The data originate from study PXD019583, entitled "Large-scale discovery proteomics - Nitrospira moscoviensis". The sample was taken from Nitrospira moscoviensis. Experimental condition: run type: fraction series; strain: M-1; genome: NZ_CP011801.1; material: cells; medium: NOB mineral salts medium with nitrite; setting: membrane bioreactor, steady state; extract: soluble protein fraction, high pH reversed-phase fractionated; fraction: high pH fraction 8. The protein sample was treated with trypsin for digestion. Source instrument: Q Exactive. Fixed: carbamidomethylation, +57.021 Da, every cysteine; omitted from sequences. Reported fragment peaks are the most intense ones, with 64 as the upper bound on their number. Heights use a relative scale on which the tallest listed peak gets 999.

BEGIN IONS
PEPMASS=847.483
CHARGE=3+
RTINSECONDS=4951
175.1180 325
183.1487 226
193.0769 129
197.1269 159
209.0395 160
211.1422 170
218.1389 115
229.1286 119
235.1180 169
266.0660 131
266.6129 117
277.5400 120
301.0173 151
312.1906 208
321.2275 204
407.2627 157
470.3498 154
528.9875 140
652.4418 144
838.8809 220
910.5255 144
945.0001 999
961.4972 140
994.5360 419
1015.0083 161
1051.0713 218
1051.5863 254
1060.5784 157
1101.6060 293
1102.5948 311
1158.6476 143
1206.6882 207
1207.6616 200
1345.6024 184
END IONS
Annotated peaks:
y1	175.1180
internal-PIT	312.1906
b3-H2O	321.2275
b6	652.4418
y17++	945.0001
y18++	994.5360
y19++	1051.0713
y20++	1101.6060
y22++	1206.6882
Sequence: KPITIVPILTSFSAPSLRDETVR
Probability correct: 90%
PTMs: none
Calculated monoisotopic mass: 2539.4374 Da
Matched intensity: 42%
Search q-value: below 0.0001
Organism: Nitrospira moscoviensis
Observed mass: 2539.427 Da
Stretches of unproven order: P2-I3, P7-V22